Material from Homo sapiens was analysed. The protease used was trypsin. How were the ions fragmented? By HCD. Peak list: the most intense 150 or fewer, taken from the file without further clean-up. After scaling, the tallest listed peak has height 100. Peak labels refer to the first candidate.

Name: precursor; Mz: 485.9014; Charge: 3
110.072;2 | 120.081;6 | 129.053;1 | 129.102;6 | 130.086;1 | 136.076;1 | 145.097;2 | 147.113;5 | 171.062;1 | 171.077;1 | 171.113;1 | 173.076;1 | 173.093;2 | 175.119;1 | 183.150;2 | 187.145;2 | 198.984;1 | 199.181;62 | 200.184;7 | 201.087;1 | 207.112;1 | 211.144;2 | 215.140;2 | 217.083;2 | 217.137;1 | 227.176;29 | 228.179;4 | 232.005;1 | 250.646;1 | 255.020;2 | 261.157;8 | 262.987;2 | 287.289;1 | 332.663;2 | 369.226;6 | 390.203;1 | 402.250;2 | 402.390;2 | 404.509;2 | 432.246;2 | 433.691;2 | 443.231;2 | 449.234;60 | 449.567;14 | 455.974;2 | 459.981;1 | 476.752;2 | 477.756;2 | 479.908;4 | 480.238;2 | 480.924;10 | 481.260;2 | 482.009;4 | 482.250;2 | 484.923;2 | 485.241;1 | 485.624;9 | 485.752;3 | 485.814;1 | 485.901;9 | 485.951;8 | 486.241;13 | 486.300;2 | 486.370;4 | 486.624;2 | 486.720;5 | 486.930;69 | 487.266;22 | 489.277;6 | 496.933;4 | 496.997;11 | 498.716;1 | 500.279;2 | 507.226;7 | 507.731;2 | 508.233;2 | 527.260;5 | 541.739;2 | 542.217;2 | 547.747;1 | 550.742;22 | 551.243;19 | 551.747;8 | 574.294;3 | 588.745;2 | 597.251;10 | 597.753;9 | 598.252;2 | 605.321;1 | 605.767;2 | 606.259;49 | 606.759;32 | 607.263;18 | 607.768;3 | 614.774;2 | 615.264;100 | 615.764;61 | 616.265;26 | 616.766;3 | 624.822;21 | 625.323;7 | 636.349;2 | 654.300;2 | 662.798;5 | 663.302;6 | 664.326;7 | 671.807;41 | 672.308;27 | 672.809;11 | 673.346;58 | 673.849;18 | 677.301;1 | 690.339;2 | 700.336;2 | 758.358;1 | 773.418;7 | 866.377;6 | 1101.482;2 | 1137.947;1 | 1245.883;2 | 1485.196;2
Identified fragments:
- imm(H), 110.072
- imm(F), 120.081
- y1-H2O, 129.102
- y1-NH3, 130.086
- y1, 147.113
- a2, 199.181
- a2 M+1, 200.184
- int Q(deam)S, 217.083
- b2, 227.176
- b2 M+1, 228.179
- y2, 261.157
- y5(2+), 332.663
- y3, 390.203
- y7(2+), 433.691
- prec(3+), 485.901
- y8-NH3(2+), 498.716
- y8(2+), 507.226
- y8(2+) M+1, 507.731
- y8(2+) M+2, 508.233
- y4, 527.260
- y9-H2O(2+), 541.739
- y9(2+), 550.742
- y9(2+) M+1, 551.243
- y9(2+) M+2, 551.747
- y10-H2O(2+), 606.259
- y10-H2O(2+) M+1, 606.759
- y10-H2O(2+) M+2, 607.263
- y10-H2O(2+) M+3, 607.768
- y10(2+), 615.264
- y10(2+) M+1, 615.764
- y10(2+) M+2, 616.265
- y10(2+) M+3, 616.766
- y11-H2O(2+), 662.798
- y11-H2O(2+) M+1, 663.302
- y11(2+), 671.807
- y11(2+) M+1, 672.308
- y11(2+) M+2, 672.809
- y7, 866.377
Rank 1: LLQ(deam)SFSDHHENK
Confidence: very strong, 99%
Lower-ranked matches: none
Intensity explained: 55% | From protein: Short transient receptor potential channel 4-associated protein (TRPC4AP, Q8TEL6) | Protein's organism: Homo sapiens | Neutral mass: 1454.682 Da | Order not shown by the fragments: S6-D7